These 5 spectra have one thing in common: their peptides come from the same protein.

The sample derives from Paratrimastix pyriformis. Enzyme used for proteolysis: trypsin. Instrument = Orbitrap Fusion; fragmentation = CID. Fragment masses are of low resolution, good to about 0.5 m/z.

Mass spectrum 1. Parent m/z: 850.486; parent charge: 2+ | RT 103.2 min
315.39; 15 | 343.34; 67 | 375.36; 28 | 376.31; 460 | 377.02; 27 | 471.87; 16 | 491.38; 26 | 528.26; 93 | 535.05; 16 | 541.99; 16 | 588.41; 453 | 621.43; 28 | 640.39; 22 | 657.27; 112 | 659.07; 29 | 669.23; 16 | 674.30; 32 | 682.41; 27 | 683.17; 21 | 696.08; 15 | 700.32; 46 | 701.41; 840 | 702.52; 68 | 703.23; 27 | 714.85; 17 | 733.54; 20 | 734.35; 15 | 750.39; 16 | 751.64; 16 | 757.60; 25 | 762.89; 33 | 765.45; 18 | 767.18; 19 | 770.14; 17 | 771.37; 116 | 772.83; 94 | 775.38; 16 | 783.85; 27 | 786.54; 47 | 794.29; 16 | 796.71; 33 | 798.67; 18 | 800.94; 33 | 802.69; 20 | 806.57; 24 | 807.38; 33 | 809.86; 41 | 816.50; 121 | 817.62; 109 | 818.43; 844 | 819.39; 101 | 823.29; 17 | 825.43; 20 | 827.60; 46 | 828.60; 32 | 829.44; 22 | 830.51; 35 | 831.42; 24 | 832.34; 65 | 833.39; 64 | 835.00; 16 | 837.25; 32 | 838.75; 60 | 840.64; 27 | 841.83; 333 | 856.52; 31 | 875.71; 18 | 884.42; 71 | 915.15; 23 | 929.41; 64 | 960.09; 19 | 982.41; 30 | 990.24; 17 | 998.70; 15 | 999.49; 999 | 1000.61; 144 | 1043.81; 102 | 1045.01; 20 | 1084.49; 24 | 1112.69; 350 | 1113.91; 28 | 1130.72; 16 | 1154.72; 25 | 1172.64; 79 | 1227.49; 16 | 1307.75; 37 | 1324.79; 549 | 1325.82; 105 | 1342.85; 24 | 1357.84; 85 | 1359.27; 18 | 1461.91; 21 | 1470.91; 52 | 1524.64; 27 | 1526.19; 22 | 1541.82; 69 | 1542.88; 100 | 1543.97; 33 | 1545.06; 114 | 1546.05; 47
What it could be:
1. (tmt)-LGQENLDLPDK(tmt) | 99%
Identified fragments:
- 376.31: y1
- 491.38: y2
- 588.41: y3
- 701.41: y4
- 816.50: y5
- 1043.81: y7
- 1172.64: y8
- 1357.84: y10
- 343.34: b1
- 528.26: b3
- 657.27: b4
- 771.37: b5
- 884.42: b6
- 999.49: b7
- 1112.69: b8
- 1324.79: b10
- 1154.72: y8-H2O
- 640.39: b4-NH3
- 982.41: b7-NH3
- 1307.75: b10-NH3
- 856.52: a6
- 841.83: prec-H2O²⁺
- 702.52: y4 isotope
- 1000.61: b7 isotope
- 1045.01: y7 isotope
- 1325.82: b10 isotope

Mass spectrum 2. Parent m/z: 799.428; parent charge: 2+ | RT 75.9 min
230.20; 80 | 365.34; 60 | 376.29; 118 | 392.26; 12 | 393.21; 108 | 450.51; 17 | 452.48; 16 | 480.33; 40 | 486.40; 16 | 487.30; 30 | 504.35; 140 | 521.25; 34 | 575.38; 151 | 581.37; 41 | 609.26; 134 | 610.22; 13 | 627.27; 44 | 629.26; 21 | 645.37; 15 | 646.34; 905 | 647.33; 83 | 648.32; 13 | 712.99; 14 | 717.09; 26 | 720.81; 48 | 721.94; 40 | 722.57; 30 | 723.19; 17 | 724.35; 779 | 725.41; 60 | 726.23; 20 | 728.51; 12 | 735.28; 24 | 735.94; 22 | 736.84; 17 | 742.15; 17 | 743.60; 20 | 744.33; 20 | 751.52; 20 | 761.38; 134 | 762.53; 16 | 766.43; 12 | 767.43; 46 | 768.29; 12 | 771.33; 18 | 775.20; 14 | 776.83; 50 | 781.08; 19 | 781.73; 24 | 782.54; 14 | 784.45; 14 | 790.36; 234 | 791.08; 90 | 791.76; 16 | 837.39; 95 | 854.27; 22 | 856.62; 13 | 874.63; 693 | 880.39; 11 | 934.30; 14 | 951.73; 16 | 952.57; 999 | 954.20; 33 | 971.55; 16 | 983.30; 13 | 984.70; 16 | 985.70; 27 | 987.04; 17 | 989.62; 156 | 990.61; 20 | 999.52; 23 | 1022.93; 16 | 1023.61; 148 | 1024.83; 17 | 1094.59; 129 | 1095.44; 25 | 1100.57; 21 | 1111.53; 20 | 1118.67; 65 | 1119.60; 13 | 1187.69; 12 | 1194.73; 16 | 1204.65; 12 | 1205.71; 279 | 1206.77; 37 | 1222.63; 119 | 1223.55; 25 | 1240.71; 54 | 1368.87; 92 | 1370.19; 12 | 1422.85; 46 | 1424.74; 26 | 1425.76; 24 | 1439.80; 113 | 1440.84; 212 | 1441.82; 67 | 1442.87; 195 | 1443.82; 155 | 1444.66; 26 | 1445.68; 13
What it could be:
1. (tmt)-YSEDLDAAQK(tmt) | 99%
Identified fragments:
- 376.29: y1
- 504.35: y2
- 575.38: y3
- 646.34: y4
- 761.38: y5
- 874.63: y6
- 989.62: y7
- 1118.67: y8
- 1205.71: y9
- 393.21: b1
- 480.33: b2
- 609.26: b3
- 724.35: b4
- 837.39: b5
- 952.57: b6
- 1023.61: b7
- 1094.59: b8
- 1222.63: b9
- 487.30: y2-NH3
- 629.26: y4-NH3
- 743.60: y5-H2O
- 1100.57: y8-H2O
- 365.34: a1
- 581.37: a3
- 790.36: prec-H2O²⁺
- 610.22: b3 isotope
- 647.33: y4 isotope
- 725.41: b4 isotope
- 762.53: y5 isotope
- 990.61: y7 isotope
- 1095.44: b8 isotope
- 1119.60: y8 isotope
- 1206.77: y9 isotope
- 1223.55: b9 isotope

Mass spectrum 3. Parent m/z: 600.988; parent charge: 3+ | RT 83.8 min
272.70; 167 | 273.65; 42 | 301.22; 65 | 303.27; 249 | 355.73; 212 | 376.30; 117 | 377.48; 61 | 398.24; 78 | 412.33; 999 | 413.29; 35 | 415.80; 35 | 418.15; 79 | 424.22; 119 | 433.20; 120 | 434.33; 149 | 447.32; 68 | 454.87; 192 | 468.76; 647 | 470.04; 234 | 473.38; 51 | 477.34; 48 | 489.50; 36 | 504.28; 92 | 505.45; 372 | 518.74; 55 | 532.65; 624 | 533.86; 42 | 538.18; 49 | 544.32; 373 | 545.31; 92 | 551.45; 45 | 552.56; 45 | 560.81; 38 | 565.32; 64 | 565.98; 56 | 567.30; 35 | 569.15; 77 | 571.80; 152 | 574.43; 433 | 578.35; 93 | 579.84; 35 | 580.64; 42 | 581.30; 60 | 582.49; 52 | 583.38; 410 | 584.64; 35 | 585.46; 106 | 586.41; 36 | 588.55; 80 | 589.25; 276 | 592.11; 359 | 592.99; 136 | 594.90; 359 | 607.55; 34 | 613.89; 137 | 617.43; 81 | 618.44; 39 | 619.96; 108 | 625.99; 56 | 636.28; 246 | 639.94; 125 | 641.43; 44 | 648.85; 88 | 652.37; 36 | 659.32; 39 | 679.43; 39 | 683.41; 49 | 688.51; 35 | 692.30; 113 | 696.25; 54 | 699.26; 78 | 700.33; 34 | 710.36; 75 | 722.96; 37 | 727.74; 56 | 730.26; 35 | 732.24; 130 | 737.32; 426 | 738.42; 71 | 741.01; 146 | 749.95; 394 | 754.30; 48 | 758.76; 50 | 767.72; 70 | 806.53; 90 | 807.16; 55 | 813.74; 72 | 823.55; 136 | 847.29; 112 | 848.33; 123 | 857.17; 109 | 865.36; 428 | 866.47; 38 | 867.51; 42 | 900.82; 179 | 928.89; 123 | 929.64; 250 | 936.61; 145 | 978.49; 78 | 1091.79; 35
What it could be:
1. (tmt)-THLELIQTMSDQR | 99%
Identified fragments:
- 418.15: y3
- 505.45: y4
- 636.28: y5
- 737.32: y6
- 865.36: y7
- 433.20: y7²⁺
- 978.49: y8
- 581.30: b3
- 710.36: b4
- 355.73: b4²⁺
- 823.55: b5
- 412.33: b5²⁺
- 936.61: b6
- 468.76: b6²⁺
- 532.65: b7²⁺
- 583.38: b8²⁺
- 648.85: b9²⁺
- 749.95: b11²⁺
- 574.43: b8-H2O²⁺
- 639.94: b9-H2O²⁺
- 741.01: b11-H2O²⁺
- 303.27: y2 or a1
- 692.30: b10²⁺ or b4-H2O
- 738.42: y6 isotope
- 866.47: y7 isotope

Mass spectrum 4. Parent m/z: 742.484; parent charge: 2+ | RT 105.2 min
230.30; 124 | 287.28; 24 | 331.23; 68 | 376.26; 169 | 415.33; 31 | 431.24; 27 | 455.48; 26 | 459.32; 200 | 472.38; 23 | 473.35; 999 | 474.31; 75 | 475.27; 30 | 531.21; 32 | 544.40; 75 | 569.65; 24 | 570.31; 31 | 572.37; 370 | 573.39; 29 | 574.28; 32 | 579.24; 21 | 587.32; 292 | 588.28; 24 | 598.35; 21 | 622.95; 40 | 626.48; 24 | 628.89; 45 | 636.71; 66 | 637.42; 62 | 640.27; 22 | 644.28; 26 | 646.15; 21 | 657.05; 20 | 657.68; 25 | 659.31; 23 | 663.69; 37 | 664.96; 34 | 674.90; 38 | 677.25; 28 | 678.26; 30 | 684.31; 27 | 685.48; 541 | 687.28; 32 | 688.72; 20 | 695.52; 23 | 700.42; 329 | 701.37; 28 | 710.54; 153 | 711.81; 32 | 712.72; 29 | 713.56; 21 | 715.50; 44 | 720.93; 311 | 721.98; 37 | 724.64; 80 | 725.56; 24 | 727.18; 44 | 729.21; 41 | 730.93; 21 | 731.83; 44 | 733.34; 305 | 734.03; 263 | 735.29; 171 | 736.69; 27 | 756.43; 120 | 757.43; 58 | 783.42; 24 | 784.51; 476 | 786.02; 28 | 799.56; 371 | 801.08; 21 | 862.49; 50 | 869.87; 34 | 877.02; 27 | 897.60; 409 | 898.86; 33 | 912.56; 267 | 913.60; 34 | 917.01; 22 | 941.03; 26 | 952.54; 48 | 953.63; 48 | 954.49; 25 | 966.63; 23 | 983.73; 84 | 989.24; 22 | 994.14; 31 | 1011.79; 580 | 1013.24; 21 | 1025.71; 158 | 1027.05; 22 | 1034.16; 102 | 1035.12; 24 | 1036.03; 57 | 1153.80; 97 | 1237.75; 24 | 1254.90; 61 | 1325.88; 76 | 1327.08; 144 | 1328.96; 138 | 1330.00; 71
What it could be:
1. (tmt)-TQLIVLNPK(tmt) | 99%
Identified fragments:
- 376.26: y1
- 473.35: y2
- 587.32: y3
- 700.42: y4
- 799.56: y5
- 912.56: y6
- 1025.71: y7
- 1153.80: y8
- 331.23: b1
- 459.32: b2
- 572.37: b3
- 685.48: b4
- 784.51: b5
- 897.60: b6
- 1011.79: b7
- 431.24: a2
- 544.40: a3
- 983.73: a7
- 733.34: prec-H2O²⁺
- 474.31: y2 isotope
- 573.39: b3 isotope
- 588.28: y3 isotope
- 701.37: y4 isotope
- 913.60: y6 isotope

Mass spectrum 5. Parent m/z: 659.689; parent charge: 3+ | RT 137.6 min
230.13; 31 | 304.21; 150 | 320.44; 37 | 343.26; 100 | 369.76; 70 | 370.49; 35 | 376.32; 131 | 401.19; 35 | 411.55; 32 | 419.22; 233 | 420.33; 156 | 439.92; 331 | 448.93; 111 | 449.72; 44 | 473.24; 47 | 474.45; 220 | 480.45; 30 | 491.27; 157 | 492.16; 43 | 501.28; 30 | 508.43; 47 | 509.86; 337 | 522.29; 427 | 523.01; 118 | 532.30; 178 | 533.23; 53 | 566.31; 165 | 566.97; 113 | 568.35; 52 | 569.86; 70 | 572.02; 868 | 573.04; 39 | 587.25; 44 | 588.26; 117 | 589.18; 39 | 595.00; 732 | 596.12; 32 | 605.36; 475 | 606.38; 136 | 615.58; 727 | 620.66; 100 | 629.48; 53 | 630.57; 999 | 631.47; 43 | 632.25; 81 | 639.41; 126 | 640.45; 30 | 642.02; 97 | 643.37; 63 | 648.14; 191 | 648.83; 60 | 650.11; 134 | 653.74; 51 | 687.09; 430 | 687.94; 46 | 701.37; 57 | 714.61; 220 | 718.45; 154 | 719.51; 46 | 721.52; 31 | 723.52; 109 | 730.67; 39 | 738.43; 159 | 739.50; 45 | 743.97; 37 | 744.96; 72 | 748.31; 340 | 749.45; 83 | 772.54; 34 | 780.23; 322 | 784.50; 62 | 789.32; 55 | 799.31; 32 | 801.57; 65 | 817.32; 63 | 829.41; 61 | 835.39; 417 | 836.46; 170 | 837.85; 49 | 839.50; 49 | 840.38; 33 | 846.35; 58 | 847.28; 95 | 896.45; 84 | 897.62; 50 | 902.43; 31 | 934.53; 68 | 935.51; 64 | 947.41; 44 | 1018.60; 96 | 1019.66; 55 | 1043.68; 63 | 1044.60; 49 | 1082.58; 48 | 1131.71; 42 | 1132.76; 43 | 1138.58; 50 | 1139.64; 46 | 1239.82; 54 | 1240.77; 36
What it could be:
1. (tmt)-IPQAVTGFVSSELDER | 99%
Identified fragments:
- 304.21: y2
- 419.22: y3
- 532.30: y4
- 748.31: y6
- 835.39: y7
- 934.53: y8
- 1138.58: y10
- 569.86: y10²⁺
- 620.66: y11²⁺
- 343.26: b1
- 568.35: b3
- 639.41: b4
- 738.43: b5
- 839.50: b6
- 896.45: b7
- 448.93: b7²⁺
- 1043.68: b8
- 522.29: b8²⁺
- 572.02: b9²⁺
- 615.58: b10²⁺
- 723.52: b12²⁺
- 780.23: b13²⁺
- 401.19: y3-H2O
- 650.11: b11-H2O²⁺
- 714.61: b12-H2O²⁺
- 533.23: y4 isotope
- 640.45: b4 isotope
- 739.50: b5 isotope
- 749.45: y6 isotope
- 836.46: y7 isotope
- 840.38: b6 isotope
- 897.62: b7 isotope
- 1044.60: b8 isotope
- 1139.64: y10 isotope

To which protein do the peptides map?
Dynein-1-alpha heavy chain (PAPYR_6141, A0ABQ8UIC2).